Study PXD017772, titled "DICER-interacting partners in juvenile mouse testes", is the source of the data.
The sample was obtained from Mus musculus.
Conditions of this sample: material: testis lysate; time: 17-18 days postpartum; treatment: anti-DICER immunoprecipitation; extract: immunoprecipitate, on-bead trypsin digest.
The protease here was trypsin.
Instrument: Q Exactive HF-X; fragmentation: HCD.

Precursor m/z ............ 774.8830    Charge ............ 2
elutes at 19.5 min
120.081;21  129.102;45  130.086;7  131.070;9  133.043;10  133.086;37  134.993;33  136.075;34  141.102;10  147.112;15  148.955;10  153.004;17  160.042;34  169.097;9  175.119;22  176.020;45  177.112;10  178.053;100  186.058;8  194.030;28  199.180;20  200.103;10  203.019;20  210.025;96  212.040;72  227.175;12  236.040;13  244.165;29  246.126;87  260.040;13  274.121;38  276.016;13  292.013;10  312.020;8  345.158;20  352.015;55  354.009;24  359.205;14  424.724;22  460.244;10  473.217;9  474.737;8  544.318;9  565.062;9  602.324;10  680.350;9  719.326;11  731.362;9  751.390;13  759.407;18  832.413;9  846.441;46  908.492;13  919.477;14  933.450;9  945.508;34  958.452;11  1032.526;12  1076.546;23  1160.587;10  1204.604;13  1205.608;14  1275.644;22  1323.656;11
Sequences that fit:
1. C[Carbamidomethyl]IAQMVSSQAANIR (99%)
Precursor mass error: -2.2 ppm | Cleavages seen: 8 of 13 | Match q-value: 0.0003 | Source protein: Brefeldin A-inhibited guanine nucleotide-exchange protein 2 (Arfgef2, A2A5R2) | Residues: 1213-1226 | Protein's organism: Mus musculus | Observed mass: 1547.751 Da | Order not fixed by the main ion series: C1-I2, S8-Q9, A10-I13
Assigned peaks:
120.081;21 [?]  129.102;45 [?]  130.086;7 [?]  131.070;9 [?]  133.043;10 [a1]  133.086;37 [?]  134.993;33 [?]  136.075;34 [?]  141.102;10 [?]  147.112;15 [?]  148.955;10 [?]  153.004;17 [?]  160.042;34 [?]  169.097;9 [?]  175.119;22 [y1]  176.020;45 [?]  177.112;10 [?]  178.053;100 [?]  186.058;8 [?]  194.030;28 [?]  199.180;20 [?]  200.103;10 [?]  203.019;20 [?]  210.025;96 [?]  212.040;72 [?]  227.175;12 [?]  236.040;13 [?]  244.165;29 [?]  246.126;87 [a2]  260.040;13 [?]  274.121;38 [b2]  276.016;13 [?]  292.013;10 [?]  312.020;8 [?]  345.158;20 [b3]  352.015;55 [?]  354.009;24 [?]  359.205;14 [?]  424.724;22 [?]  460.244;10 [?]  473.217;9 [b4]  474.737;8 [?]  544.318;9 [y5]  565.062;9 [?]  602.324;10 [?]  680.350;9 [?]  719.326;11 [?]  731.362;9 [?]  751.390;13 [?]  759.407;18 [y7]  832.413;9 [?]  846.441;46 [y8]  908.492;13 [?]  919.477;14 [?]  933.450;9 [?]  945.508;34 [y9]  958.452;11 [?]  1032.526;12 [?]  1076.546;23 [y10]  1160.587;10 [?]  1204.604;13 [y11]  1205.608;14 [y11 isotope]  1275.644;22 [y12]  1323.656;11 [?]